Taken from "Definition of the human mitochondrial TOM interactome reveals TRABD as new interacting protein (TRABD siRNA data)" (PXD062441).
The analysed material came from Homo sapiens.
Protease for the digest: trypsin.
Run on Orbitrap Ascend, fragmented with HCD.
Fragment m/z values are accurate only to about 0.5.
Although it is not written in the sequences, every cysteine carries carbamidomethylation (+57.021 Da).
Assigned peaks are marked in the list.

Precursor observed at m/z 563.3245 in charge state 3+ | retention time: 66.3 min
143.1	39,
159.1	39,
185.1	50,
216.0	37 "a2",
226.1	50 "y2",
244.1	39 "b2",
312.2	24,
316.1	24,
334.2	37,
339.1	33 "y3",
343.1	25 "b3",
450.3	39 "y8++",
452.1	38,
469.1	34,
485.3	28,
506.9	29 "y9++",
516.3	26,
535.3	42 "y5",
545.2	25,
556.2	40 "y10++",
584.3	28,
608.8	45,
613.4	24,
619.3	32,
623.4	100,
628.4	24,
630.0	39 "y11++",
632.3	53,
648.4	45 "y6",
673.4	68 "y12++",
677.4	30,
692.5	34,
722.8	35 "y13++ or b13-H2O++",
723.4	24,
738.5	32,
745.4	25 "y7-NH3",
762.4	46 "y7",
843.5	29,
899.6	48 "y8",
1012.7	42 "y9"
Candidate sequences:
1. NEVSFVIHNLPVLAK[+8.0142] (confidence 99%)
PTMs: a heavy SILAC label on K15 | Calculated mass: 1686.9548 Da | Error: -1.9 ppm | Explained intensity: 45% | Backbone bonds with an ion: 11 of 14 | Observed mass: 1686.952 Da